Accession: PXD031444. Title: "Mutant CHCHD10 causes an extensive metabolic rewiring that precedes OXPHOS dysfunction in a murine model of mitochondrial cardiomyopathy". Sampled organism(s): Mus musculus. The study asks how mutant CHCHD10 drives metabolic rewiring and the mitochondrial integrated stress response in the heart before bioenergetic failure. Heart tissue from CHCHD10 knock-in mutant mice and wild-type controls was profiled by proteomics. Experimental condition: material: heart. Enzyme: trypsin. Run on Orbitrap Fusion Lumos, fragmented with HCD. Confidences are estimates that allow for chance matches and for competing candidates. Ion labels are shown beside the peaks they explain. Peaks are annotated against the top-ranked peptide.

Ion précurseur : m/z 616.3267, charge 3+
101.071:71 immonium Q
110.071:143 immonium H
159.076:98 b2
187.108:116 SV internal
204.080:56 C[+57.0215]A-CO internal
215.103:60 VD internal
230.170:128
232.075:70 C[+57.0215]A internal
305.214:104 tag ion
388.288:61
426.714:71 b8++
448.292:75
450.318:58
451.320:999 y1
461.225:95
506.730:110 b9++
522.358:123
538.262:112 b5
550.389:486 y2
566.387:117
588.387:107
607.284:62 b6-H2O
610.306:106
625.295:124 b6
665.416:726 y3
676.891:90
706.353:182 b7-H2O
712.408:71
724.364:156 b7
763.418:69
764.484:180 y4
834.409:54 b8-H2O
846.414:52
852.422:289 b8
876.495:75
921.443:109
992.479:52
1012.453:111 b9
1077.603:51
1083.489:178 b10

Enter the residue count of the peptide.
14 amino acid residues.

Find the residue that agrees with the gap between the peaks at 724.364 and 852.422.
For a gap of 128.058, the match is glutamine (Q), with residue mass 128.059.

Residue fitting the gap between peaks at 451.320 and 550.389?
The gap amounts to 99.069; the matching residue is valine (V) at residue mass 99.068.

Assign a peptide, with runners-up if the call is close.
SALEHSVQC[+57.0215]AVDVK[+304.2071]
Match probability: 99%